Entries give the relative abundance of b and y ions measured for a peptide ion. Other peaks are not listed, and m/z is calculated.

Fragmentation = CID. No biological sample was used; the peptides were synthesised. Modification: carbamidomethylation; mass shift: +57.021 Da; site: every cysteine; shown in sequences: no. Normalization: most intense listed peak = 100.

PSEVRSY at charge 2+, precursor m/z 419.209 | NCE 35
182.081 56 y1
185.092 27 b2
269.113 10 y2
285.156 7 b5++
314.135 14 b3
328.672 13 b6++
370.682 3 y6++
413.203 15 b4
425.214 12 y3
524.283 47 y4
569.304 8 b5
653.325 88 y5
656.336 22 b6
740.357 100 y6

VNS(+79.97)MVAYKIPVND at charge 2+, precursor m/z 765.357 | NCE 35
248.088 13 y2
381.117 2 b3
444.209 91 y4
512.157 5 b4
557.293 36 y5
611.226 10 b5
641.817 4 b11++
682.263 2 b6
685.388 100 y6
698.838 24 b12++
715.823 5 y12++
845.326 18 b7
848.451 25 y7
919.488 68 y8
973.421 24 b8
1018.557 10 y9
1086.505 91 b9
1149.597 3 y10
1183.558 2 b10
1282.626 17 b11
1316.596 1 y11

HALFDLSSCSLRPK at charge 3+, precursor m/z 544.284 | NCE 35
209.103 20 b2
244.166 13 y2
300.695 3 y5++
322.187 5 b3
349.187 3 b6++
380.710 13 y6++
392.703 10 b7++
400.267 13 y3
424.226 29 y7++
436.219 2 b8++
467.742 21 y8++
469.256 7 b4
513.351 16 y4
516.234 7 b9++
524.284 63 y9++
581.798 4 y10++
584.283 50 b5
600.383 34 y5
655.332 22 y11++
694.343 51 b12++
697.367 29 b6
711.874 100 y12++
742.869 3 b13++
747.393 75 y13++
760.413 23 y6
784.399 14 b7
847.445 21 y7
871.431 5 b8
934.477 9 y8
1118.494 1 b10

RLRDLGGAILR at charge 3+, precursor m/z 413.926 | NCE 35
175.119 49 y1
201.147 9 y3++
213.650 6 b3++
236.666 3 y4++
265.176 6 y5++
270.192 6 b2
271.164 10 b4++
288.203 21 y2
293.687 4 y6++
327.706 14 b5++
350.229 9 y7++
356.217 19 b6++
384.727 27 b7++
401.287 36 y3
407.743 90 y8++
420.246 8 b8++
426.294 4 b3
472.324 22 y4
476.788 88 b9++
485.793 12 y9++
529.346 4 y5
533.330 100 b10++
541.320 14 b4
542.335 50 y10++
586.367 50 y6
654.405 3 b5
699.451 3 y7

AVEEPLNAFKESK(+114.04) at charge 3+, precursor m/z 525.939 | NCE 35
171.113 8 b2
261.156 1 y1
300.155 2 b3
303.166 1 y4++
376.701 2 y5++
429.198 4 b4
469.241 13 y7++
477.230 3 y3
574.309 25 y9++
605.325 3 y4
614.814 2 b11++
639.335 12 b6
658.330 2 b12++
703.352 100 y11++
752.394 4 y5
753.378 3 b7
823.431 3 y6
824.415 5 b8
937.474 2 y7

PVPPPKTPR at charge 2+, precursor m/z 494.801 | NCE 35
197.128 1 b2
299.687 2 y5++
348.214 2 y6++
396.740 100 y7++
446.274 1 y8++
488.287 8 b5
598.367 2 y5
616.382 2 b6
695.420 2 y6
792.473 6 y7